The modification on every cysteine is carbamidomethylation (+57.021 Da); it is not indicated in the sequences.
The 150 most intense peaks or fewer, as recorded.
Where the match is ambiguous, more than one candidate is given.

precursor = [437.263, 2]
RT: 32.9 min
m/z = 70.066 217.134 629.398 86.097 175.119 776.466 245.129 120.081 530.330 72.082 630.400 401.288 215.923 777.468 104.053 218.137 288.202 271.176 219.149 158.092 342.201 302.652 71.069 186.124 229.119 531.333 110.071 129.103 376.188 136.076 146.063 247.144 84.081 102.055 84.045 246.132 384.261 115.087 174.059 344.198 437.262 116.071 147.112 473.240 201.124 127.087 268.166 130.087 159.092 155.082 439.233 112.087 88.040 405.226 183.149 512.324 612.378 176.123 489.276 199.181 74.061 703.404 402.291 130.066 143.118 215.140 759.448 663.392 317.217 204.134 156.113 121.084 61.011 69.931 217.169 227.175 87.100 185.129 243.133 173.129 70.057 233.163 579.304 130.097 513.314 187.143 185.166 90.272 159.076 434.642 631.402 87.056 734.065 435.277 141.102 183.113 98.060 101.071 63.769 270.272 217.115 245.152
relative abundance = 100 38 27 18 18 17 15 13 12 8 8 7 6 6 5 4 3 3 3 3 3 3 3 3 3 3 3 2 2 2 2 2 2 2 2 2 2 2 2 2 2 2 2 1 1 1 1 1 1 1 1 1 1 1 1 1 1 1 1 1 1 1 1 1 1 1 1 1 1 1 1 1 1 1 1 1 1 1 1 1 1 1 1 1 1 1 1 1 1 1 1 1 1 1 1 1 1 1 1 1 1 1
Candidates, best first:
* PFVELLR [99%]
Modified residues: none; Formula: C42H68N10O10; Bonds covered: 6 of 6; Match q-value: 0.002; Neutral mass: 872.511 Da
What each peak is: 70.07 = imm P, 71.07 = imm P+i, 72.08 = imm V, 84.05 = imm E-H2O, 86.10 = imm L/I, 87.10 = imm L/I+i, 102.06 = imm E, 112.09 = imm R-NH3, 120.08 = imm F, 121.08 = imm F+i, 158.09 = y1-NH3, 175.12 = y1, 176.12 = y1+i, 199.18 = int LL-CO, 201.12 = int VE-CO, 215.14 = int EL-CO, 217.13 = a2, 218.14 = a2+i, 219.15 = int FV-CO, 227.18 = int LL, 229.12 = int VE, 243.13 = int EL, 245.13 = b2, 246.13 = b2+i, 247.14 = int FV, 271.18 = y2-NH3, 288.20 = y2, 342.20 = int VEL, 344.20 = b3, 376.19 = int FVE, 384.26 = y3-NH3, 401.29 = y3, 402.29 = y3+i, 437.26 = p²⁺, 473.24 = b4, 512.32 = y4-H2O, 530.33 = y4, 531.33 = y4+i, 629.40 = y5, 630.40 = y5+i, 631.40 = y5+2i, 776.47 = y6, 777.47 = y6+i

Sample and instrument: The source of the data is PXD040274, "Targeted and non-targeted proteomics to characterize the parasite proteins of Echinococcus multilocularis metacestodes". The origin of the sample is Echinococcus multilocularis. Enzyme used for proteolysis: trypsin. Tandem mass spectra were obtained by HCD.